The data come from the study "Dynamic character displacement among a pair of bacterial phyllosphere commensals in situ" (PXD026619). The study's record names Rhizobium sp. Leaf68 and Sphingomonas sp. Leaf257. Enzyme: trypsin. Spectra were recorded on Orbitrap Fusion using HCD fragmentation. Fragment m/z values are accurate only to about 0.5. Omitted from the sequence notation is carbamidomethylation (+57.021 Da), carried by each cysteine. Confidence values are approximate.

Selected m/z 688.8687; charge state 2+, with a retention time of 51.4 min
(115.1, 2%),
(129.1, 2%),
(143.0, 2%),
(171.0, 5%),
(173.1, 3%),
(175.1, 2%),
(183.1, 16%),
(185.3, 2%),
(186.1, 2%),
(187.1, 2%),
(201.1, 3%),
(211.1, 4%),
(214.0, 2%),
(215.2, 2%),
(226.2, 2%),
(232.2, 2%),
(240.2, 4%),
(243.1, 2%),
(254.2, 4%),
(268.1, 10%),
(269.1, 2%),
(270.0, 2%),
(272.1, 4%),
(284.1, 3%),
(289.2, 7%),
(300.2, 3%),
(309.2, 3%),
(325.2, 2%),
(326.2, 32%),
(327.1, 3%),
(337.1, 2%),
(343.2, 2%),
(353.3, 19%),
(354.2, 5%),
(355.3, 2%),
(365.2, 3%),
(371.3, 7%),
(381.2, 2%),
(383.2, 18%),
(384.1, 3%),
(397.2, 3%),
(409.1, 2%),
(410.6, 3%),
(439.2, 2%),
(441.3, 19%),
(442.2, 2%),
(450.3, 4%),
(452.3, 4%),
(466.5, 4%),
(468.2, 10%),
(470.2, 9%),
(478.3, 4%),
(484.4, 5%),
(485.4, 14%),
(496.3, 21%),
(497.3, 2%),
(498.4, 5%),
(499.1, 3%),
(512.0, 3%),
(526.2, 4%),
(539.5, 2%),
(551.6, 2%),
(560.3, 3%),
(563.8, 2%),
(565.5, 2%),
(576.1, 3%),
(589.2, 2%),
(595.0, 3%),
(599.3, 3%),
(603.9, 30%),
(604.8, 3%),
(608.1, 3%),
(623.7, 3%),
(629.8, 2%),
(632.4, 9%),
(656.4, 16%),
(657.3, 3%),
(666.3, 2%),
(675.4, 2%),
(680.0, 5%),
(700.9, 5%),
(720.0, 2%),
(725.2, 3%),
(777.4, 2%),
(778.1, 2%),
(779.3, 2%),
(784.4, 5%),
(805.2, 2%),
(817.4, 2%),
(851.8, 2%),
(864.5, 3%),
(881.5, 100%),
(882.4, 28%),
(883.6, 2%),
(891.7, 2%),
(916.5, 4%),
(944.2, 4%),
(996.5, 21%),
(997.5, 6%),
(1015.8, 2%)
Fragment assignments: [(175.1, "y1+"), (232.2, "y2+"), (289.2, "y3+"), (485.4, "y5+"), (599.3, "y6+"), (656.4, "y7+"), (784.4, "y8+"), (881.5, "y9+"), (441.3, "y9++"), (996.5, "y10+"), (603.9, "y12++"), (632.4, "y13++"), (268.1, "b3+"), (381.2, "b4+"), (496.3, "b5+"), (272.1, "y3-NH3+"), (371.3, "y4-NH3+"), (478.3, "b5-H2O+"), (240.2, "a3+"), (353.3, "a4+"), (468.2, "y5-NH3+ or a5+"), (497.3, "b5+ iso1"), (657.3, "y7+ iso1"), (882.4, "y9+ iso1"), (997.5, "y10+ iso1")]
Matches:
* LGPLDPQGNPVGGR | very strong
Mods: none
Cleavages seen: 12 of 13
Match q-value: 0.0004